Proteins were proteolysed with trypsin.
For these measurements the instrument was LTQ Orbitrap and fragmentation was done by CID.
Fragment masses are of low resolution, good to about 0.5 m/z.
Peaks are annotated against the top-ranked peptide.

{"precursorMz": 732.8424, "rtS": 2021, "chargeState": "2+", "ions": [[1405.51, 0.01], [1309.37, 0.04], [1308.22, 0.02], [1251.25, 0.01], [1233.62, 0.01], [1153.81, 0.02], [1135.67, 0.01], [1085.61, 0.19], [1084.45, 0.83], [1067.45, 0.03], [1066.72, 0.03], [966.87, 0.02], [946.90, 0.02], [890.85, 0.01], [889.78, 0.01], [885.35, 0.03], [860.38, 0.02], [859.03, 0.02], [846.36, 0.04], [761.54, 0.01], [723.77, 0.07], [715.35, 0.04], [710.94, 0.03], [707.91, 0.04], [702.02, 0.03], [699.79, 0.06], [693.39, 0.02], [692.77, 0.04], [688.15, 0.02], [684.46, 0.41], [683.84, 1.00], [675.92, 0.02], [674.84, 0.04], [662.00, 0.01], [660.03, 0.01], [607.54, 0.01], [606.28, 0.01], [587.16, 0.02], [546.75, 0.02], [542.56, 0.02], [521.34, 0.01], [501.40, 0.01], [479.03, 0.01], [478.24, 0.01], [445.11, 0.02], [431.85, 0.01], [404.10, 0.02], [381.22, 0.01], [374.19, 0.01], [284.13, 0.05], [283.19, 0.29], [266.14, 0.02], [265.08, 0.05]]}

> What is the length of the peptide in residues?
Length: 13 residues.

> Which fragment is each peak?
1084.45 (y10), 1066.72 (y10-H2O), 1067.45 (y10-NH3), 283.19 (b3-H3PO4), 761.54 (b8-H3PO4), 683.84 (parent-H3PO4(2+)), 723.77 (parent-H2O(2+)), 1085.61 (y10+i)

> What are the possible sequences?
RGS[Phospho]PPNAVQMATR
Chance of being right: 99%
Alternative assignments: none close

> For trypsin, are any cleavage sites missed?
Total missed: 1 (after R1).